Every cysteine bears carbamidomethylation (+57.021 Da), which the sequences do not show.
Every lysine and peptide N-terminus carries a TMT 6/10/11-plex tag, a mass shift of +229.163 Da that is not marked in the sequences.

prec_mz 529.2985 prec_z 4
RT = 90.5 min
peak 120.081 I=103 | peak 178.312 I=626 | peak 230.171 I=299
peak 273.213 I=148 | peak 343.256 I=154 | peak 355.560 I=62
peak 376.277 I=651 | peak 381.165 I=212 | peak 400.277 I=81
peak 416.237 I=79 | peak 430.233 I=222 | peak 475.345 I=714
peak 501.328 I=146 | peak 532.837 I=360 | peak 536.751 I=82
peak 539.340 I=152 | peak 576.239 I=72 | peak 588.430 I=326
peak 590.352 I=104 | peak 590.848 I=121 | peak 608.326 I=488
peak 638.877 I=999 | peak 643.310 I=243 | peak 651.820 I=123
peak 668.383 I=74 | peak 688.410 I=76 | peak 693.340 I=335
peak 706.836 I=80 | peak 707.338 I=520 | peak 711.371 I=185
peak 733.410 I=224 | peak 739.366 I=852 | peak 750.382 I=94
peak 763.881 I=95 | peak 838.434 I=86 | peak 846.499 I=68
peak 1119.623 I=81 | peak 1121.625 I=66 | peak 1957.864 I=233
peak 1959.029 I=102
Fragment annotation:
y(1)	376.277
y(2)	475.345
y(3)	588.430
y(8)^2+	590.352
y(9)^2+	638.877
y(10)^2+	688.410
b(4)	608.326
b(5)	739.366
b(6)	838.434
a(5)	711.371
PD[+21.9819]VNQ internal	576.239
tag ion	230.171
y(8)^2+ isotope	590.848
Interpretation: YTGGMVPDVNQIIVK, carrying a sodium ion in place of a proton (+21.982 Da) at an undetermined site
Conf.: 0.90
Measured neutral mass: 2113.165 Da

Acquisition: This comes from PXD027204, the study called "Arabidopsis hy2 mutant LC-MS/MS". Species: Arabidopsis thaliana. The sample: strain: Col-4; material: seedlings; genotype: wild type; medium: half-strength Murashige and Skoog, 1% sucrose, agar; fraction: 5. Cleavage enzyme: trypsin. Instrument: Orbitrap Fusion Lumos, HCD.